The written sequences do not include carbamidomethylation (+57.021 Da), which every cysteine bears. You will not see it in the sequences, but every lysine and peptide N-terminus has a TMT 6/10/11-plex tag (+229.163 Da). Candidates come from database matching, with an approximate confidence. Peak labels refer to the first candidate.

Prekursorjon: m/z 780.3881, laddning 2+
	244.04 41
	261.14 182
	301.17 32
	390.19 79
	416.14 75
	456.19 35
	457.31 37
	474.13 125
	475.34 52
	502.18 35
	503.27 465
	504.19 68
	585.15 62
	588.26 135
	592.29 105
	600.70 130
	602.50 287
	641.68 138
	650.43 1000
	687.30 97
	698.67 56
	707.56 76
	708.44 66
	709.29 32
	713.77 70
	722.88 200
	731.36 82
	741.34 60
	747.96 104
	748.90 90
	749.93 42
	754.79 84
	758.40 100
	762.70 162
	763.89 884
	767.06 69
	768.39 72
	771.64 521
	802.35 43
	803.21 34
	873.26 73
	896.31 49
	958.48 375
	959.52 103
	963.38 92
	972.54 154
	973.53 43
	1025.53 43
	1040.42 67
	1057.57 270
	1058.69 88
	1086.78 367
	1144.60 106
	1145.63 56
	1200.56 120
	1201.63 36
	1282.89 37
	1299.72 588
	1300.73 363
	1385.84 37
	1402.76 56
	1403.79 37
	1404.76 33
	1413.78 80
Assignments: 1299.72 b10 | 771.64 p-H2O++ | 503.27 b2 | 958.48 b7 | 1086.78 b8 | 1300.73 b10 isotope | 602.50 y5 | 1057.57 y10 | 261.14 y2 | 474.13 y4 | 1200.56 b9 | 959.52 b7 isotope | 758.40 y7 | 687.30 b4 | 1058.69 y10 isotope | 1413.78 b11 | 390.19 b1 | 873.26 y8 | 504.19 b2 isotope | 1040.42 y10-NH3 | 585.15 y5-NH3 | 741.34 y7-NH3 | 802.35 b5 | 244.04 y2-NH3 | 457.31 y4-NH3 | 1201.63 b9 isotope | 456.19 y4-H2O
Best match: CLPSDGVQNVNQ
Match confidence: secure
Modified residues: only the fixed ones | Calculated monoisotopic mass: 1558.7612 Da | Source protein: Reduced folate transporter (SLC19A1, P41440) | Residues: 580-591 | Protein's organism: Homo sapiens | Observed mass: 1558.762 Da | Order not fixed by the main ion series: P3-S4, G6-V7

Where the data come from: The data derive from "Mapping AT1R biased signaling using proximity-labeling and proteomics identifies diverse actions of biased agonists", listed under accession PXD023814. Source organism: Homo sapiens. Doxycycline-induced AT1R-APEX cells, biotin-phenol/H2O2 labeling, TCA precipitation, streptavidin enrichment, LysC/trypsin on-bead digestion, SL-TMT labeling and pooling, Sep-Pak C18; Orbitrap Fusion / Fusion Lumos LC-MS/MS. Conditions of this sample: material: cells (streptavidin-enriched proximity-labeled proteins); genotype: doxycycline-inducible AT1R-APEX overexpression; extract: biotin-streptavidin enrichment; method: TMT multiplexed labeling, Orbitrap. Protease used: trypsin. For these spectra the fragmentation method was CID. Fragment masses are of low resolution, good to about 0.5 m/z.